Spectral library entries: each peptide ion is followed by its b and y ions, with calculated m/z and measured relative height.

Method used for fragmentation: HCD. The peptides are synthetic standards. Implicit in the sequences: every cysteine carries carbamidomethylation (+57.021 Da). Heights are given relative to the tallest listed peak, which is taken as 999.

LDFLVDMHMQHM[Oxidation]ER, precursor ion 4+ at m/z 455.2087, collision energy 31
<peaks>
(175.119; 90) y1+
(229.118; 240) b2+
(304.162; 40) y2+
(328.809; 20) y7+++
(372.490; 50) y8+++
(376.187; 110) b3+
(410.832; 20) y9+++
(424.181; 50) y6++
(443.855; 60) y10+++
(451.197; 70) y3+
(481.549; 40) y11+++
(492.711; 350) y7++
(558.231; 460) y8++
(588.256; 160) y4+
(615.744; 609) y9++
(665.279; 999) y10++
(716.314; 180) y5+
(721.820; 549) y11++
(847.355; 220) y6+
(984.414; 60) y7+
(1230.481; 20) y9+
</peaks>

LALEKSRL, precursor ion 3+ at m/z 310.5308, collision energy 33
<peaks>
(185.128; 190) b2+
(252.169; 20) y4++
(288.203; 50) y2+
(316.690; 90) y5++
(373.232; 110) y6++
(375.235; 380) y3+
(408.751; 40) y7++
(503.330; 649) y4+
(632.373; 999) y5+
(745.457; 70) y6+
</peaks>

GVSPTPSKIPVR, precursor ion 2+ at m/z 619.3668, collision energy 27
<peaks>
(157.097; 120) b2+
(175.119; 70) y1+
(244.129; 100) b3+
(341.182; 10) b4+
(371.240; 150) y3+
(398.756; 300) y7++
(442.230; 60) b5+
(449.279; 80) y8++
(484.324; 40) y4+
(497.806; 629) y9++
(532.311; 70) b11++
(541.322; 999) y10++
(590.856; 20) y11++
(612.419; 20) y5+
(699.451; 30) y6+
(796.504; 470) y7+
(867.493; 60) b9+
(897.552; 70) y8+
(1063.615; 50) b11+
(1081.636; 80) y10+
</peaks>

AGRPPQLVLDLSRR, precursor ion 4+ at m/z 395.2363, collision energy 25
<peaks>
(129.066; 20) b2+
(175.119; 40) y1+
(191.614; 20) b4++
(240.140; 60) b5++
(266.172; 240) y4++
(285.167; 70) b3+
(286.843; 10) y7+++
(304.169; 180) b6++
(323.685; 40) y5++
(360.711; 50) b7++
(380.227; 350) y6++
(382.220; 80) b4+
(410.245; 10) b8++
(418.252; 20) y3+
(429.761; 569) y7++
(431.926; 40) y11+++
(479.272; 20) b5+
(483.960; 130) y12+++
(486.303; 969) y8++
(502.967; 999) y13+++
(531.336; 20) y4+
(550.333; 70) y9++
(598.859; 20) y10++
(607.331; 160) b6+
(646.363; 20) y5+
(647.385; 50) y11++
(720.415; 60) b7+
(759.447; 20) y6+
</peaks>

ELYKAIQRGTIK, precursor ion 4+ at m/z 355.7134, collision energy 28
<peaks>
(147.113; 400) y1+
(243.134; 60) b2+
(260.197; 40) y2+
(334.863; 60) b8+++
(338.885; 180) y9+++
(351.716; 480) y6++
(393.240; 420) y10+++
(408.259; 330) y7++
(418.266; 20) y4+
(430.935; 30) y11+++
(443.777; 999) y8++
(507.825; 350) y9++
(589.356; 40) y10++
(702.426; 80) y6+
(815.510; 20) y7+
(886.547; 30) y8+
</peaks>

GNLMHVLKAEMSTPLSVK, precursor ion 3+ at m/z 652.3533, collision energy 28
<peaks>
(147.113; 461) y1+
(172.072; 538) b2+
(246.181; 154) y2+
(285.156; 538) b3+
(333.213; 154) y3+
(482.773; 230) b9++
(543.350; 538) y5+
(547.295; 384) b10++
(553.255; 154) b5+
(595.826; 307) y11++
(612.815; 230) b11++
(644.398; 230) y6+
(656.331; 154) b12++
(701.902; 307) y13++
(731.430; 768) y7+
(765.408; 461) b7+
(770.432; 999) y14++
(835.952; 692) y15++
(862.470; 692) y8+
(892.494; 230) y16++
(893.503; 230) b8+
(991.513; 384) y9+
(1062.550; 461) y10+
</peaks>

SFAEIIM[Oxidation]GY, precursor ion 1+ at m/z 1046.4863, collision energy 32
<peaks>
(182.081; 10) y1+
(235.108; 290) b2+
(239.103; 30) y2+
(306.145; 470) b3+
(386.138; 370) y3+
(435.187; 999) b4+
(499.222; 140) y4+
(548.271; 400) b5+
(612.306; 20) y5+
(661.356; 70) b6+
</peaks>

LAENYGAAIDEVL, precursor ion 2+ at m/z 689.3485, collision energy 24
<peaks>
(132.102; 300) y1+
(185.128; 60) b2+
(231.170; 370) y2+
(314.171; 70) b3+
(360.213; 30) y3+
(428.214; 130) b4+
(475.240; 70) y4+
(588.324; 80) y5+
(591.277; 200) b5+
(659.361; 70) y6+
(719.336; 210) b7+
(787.420; 40) y8+
(790.373; 270) b8+
(903.457; 280) b9+
(950.483; 50) y9+
(1018.484; 240) b10+
(1147.527; 999) b11+
(1246.595; 130) b12+
</peaks>